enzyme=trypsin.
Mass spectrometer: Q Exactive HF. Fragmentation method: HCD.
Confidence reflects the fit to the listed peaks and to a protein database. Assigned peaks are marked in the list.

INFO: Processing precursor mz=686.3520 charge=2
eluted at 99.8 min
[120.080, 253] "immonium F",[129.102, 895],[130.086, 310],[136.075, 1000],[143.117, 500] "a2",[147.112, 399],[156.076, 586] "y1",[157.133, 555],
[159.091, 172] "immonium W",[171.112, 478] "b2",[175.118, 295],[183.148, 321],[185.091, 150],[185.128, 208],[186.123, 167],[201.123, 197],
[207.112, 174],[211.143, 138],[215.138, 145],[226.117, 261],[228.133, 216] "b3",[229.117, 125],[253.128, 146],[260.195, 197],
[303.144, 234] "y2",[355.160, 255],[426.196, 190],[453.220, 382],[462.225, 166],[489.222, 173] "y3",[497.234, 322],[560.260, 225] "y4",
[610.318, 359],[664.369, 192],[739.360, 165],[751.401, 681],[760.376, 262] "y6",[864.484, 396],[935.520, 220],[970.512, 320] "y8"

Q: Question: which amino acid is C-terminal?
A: H = histidine.

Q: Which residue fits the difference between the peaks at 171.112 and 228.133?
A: The observed gap, 57.021, agrees with the residue mass of glycine (G), 57.021.

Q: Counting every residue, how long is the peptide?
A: Residue count: 13.

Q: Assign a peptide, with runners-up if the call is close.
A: VAGSSPISIAWFH (prob. 99%)

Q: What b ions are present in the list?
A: b2 and b3.

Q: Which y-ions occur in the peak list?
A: y1, y2, y3, y4, y6 and y8.